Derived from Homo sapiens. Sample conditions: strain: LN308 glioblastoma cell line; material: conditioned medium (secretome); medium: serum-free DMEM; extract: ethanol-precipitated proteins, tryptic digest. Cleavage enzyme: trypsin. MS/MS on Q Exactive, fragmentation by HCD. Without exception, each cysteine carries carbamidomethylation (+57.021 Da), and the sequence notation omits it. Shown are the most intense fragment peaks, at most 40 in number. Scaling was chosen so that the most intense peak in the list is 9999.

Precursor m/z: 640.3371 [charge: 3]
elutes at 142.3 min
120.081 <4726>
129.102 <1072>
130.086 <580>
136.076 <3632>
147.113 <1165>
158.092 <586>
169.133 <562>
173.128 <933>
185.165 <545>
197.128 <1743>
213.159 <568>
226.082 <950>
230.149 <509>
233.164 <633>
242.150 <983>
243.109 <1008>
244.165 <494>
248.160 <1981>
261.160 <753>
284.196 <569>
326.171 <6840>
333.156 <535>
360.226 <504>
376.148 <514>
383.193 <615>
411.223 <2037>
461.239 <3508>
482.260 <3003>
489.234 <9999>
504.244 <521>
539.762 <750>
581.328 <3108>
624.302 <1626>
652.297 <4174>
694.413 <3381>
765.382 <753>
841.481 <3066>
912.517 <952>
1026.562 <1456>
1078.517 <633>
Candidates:
1. [Delta:H(2)C(2)]-LGEYYLQNAFLVAYTK, 0.90
Calculated mass: 1917.9877 Da; Share of listed intensity explained: 93%; Cleavages seen: 14 of 15; Organism: Homo sapiens; Measured neutral mass: 1917.989 Da; Residues the ladder does not order: L1-G2
Peak identities: 489.234 (b4) | 326.171 (b3) | 120.081 (Imm-F) | 652.297 (b5) | 136.076 (Imm-Y) | 461.239 (a4) | 694.413 (y6) | 581.328 (y5) | 841.481 (y7) | 482.260 (y4) | 411.223 (y3) | 248.160 (y2) | 197.128 (b2) | 624.302 (a5) | 1026.562 (y9) | 147.113 (y1) | 129.102 (y1-H2O) | 243.109 (int(QN)) | 242.150 (int(LQ)) | 912.517 (y8) | 261.160 (int(FL)) | 765.382 (b6) | 233.164 (int(FL-CO)) | 1078.517 (b9) | 130.086 (y1-NH3) | 284.196 (int(LVA)) | 213.159 (int(LV)) | 169.133 (a2) | 185.165 (int(LV-CO)) | 333.156 (int(NAF)) | 230.149 (y2-H2O) | 360.226 (int(FLV))